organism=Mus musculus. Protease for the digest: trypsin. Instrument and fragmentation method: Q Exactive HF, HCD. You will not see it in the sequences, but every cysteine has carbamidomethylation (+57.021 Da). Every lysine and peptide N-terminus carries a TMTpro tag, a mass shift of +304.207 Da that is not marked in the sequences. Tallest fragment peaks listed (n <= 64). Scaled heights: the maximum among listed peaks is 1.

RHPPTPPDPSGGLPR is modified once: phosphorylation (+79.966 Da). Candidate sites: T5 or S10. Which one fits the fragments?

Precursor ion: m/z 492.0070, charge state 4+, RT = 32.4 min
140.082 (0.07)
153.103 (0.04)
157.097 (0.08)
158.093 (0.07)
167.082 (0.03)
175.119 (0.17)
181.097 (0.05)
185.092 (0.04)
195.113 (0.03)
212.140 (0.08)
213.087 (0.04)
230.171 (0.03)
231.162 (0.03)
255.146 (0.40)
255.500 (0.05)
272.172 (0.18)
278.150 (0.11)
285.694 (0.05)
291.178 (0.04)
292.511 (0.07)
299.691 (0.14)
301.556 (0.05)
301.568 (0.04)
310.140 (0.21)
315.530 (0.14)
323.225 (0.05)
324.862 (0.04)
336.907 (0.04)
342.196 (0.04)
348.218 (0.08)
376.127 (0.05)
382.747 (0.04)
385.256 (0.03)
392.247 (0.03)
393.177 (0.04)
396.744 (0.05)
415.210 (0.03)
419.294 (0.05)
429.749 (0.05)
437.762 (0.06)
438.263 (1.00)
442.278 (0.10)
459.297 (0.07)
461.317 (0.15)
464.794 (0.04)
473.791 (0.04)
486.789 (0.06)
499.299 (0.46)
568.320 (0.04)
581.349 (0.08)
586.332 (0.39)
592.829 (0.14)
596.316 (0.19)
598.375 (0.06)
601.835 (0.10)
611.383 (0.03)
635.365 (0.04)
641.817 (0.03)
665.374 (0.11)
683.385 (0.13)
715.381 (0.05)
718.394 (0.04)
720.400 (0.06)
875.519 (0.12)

y7++ at 342.196, y6 at 586.332 and y7 at 683.385 can be explained by T5 but not by S10. It is on T5, making the peptide RHPPT[Phospho]PPDPSGGLPR.

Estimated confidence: 0.99
Peak identities:
175.119: y1
272.172: y2
385.256: y3
442.278: y4
499.299: y5
586.332: y6
683.385: y7
342.196: y7++
461.317: b1
231.162: b1++
598.375: b2
299.691: b2++
348.218: b3++
396.744: b4++
641.817: b8++
158.093: y1-NH3
255.146: y2-NH3
568.320: y6-H2O
665.374: y7-H2O
581.349: b2-NH3
291.178: b2-NH3++
875.519: b5-H3PO4
438.263: b5-H3PO4++
486.789: b6-H3PO4++
592.829: b8-H3PO4++
157.097: internal PS-CO
167.082: internal PS-H2O
185.092: internal PS
195.113: internal PP
213.087: internal PD
310.140: internal PPD
376.127: internal PPT[Phospho]